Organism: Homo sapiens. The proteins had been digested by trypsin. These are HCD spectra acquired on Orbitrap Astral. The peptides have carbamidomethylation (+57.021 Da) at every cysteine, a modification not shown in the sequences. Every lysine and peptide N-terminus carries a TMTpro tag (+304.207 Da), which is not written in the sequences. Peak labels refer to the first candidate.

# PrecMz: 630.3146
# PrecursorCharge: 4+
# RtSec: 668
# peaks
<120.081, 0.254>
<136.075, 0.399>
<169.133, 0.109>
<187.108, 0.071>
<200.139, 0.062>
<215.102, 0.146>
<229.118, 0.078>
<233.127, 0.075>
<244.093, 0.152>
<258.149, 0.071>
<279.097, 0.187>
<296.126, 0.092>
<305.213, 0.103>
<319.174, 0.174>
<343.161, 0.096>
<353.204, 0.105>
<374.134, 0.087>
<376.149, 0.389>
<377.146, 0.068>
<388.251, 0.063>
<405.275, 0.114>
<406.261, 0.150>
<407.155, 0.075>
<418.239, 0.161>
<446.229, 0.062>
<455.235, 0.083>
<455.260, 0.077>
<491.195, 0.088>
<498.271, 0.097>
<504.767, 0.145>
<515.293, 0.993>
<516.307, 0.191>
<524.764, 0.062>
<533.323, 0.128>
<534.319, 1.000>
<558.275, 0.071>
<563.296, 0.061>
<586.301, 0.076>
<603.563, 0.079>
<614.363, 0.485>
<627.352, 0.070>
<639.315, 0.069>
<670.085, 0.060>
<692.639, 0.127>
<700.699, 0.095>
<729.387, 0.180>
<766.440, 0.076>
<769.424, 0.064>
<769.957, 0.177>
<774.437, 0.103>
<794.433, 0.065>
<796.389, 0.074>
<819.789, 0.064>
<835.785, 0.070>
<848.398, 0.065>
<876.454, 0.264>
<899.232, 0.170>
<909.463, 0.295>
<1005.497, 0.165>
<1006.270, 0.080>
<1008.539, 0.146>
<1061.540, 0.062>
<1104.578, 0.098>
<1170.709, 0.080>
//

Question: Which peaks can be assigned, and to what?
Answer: 319.174: y3 | 418.239: y4 | 515.293: y5 | 258.149: y5++ | 614.363: y6 | 729.387: y7 | 876.454: y8 | 1005.497: y9 | 1104.578: y10 | 406.261: b1 | 534.319: b2 | 794.433: b4 | 909.463: b5 | 1008.539: b6 | 498.271: y5-NH3 | 796.389: y14-H2O++ | 516.307: b2-H2O | 766.440: a4 | 187.108: internal DV-CO | 215.102: internal DV | 229.118: internal VE | 244.093: internal DQ | 279.097: internal YD | 343.161: internal DQV | 376.149: internal PYD | 407.155: internal YDQ | 120.081: imm F | 136.075: imm Y | 305.213: tag ion

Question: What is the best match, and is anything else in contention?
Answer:
  TQPYDVYDQVEFDVPVGSR [almost certain, 99%]

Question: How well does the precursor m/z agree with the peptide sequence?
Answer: The expected m/z is 630.3160, making the error -2.2 ppm.

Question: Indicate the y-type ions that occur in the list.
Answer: y3, y4, y5, y6, y7, y8, y9 and y10.

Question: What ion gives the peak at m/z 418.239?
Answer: The identity of the m/z 418.239 peak is y4: the last 4 residues (VGSR), charge 1+.